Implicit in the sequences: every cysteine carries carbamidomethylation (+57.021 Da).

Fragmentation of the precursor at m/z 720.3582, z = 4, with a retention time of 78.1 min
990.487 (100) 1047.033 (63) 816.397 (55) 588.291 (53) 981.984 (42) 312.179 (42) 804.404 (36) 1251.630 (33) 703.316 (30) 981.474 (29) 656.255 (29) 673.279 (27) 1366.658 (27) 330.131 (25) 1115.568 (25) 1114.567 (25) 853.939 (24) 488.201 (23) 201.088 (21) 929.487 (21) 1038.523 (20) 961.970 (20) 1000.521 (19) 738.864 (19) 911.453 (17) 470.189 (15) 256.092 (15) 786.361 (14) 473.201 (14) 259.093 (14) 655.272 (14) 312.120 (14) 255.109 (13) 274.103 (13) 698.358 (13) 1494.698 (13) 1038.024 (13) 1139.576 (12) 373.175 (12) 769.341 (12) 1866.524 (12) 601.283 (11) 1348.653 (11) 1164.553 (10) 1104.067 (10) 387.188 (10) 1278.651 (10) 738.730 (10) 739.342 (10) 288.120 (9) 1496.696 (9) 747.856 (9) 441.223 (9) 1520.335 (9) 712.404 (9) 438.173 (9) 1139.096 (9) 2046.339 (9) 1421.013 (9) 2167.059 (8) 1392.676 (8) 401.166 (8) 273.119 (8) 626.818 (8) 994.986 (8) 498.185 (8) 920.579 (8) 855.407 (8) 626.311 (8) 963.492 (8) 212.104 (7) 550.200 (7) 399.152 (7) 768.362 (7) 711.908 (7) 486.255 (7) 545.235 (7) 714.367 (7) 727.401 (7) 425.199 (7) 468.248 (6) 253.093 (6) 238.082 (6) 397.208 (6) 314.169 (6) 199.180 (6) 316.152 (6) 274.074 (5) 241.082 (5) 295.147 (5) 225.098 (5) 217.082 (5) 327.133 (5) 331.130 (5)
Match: NASAEEAIIGTDVLQDHNAILDFEHR
Confidence: 99%
Elemental formula: C123H192N36O44
Calculated mass: 2877.3893 Da
Intensity explained: 78%
Backbone bonds with an ion: 21 of 25
Measured neutral mass: 2877.404 Da
Specificity: one end was not made by the enzyme
Order not fixed by the main ion series: N1-S3, A4-E5, H25-R26
Fragment ions: 201.09 int(AE), 217.08 int(TD), 225.10 int(DH-28), 241.08 int(EE-18), 253.09 int(DH), 255.11 b3-18, 256.09 b3-17, 259.09 int(EE), 273.12 b3, 274.10 int(GTD), 288.12 int(SAE), 295.15 y2-17, 312.12 int(AEE-18), 312.18 y2, 314.17 int(EAI), 316.15 int(TDV), 327.13 b4-17, 330.13 int(AEE), 373.18 int(GTDV), 387.19 int(IGTD), 401.17 int(AEEA), 438.17 int(DHNA), 441.22 y3, 473.20 b5, 588.29 y4, 626.31 y10(2+), 655.27 b7-18, 656.26 b7-17, 673.28 b7, 698.36 y18(3+), 703.32 y5, 738.86 y12-18(2+), 739.34 y12-17(2+), 747.86 y12(2+), 768.36 b8-18, 769.34 b8-17, 786.36 b8, 804.40 y13(2+), 816.40 y6, 853.94 y14(2+), 911.45 y15(2+), 929.49 y7, 961.97 y16(2+), 981.47 y17-18(2+), 981.98 y17-17(2+), 990.49 y17(2+), 1000.52 y8, 1038.02 y18-18(2+), 1038.52 y18-17(2+), 1047.03 y18(2+), 1114.57 y9, 1115.57 y9 M+1, 1139.10 y20(2+), 1251.63 y10, 1348.65 y11-18, 1366.66 y11, 1494.70 y12

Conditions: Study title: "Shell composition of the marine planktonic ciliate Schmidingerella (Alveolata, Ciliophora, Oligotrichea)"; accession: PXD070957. Sample details: organism: Schmidingerella; strain: SPMC 176; material: shells; medium: artificial seawater with f/2 medium, fed Heterocapsa triquetra and Isochrysis galbana; extract: proteinase K then trypsin digest. Protease used: trypsin. The measurements used Q Exactive as the mass spectrometer and HCD for fragmentation.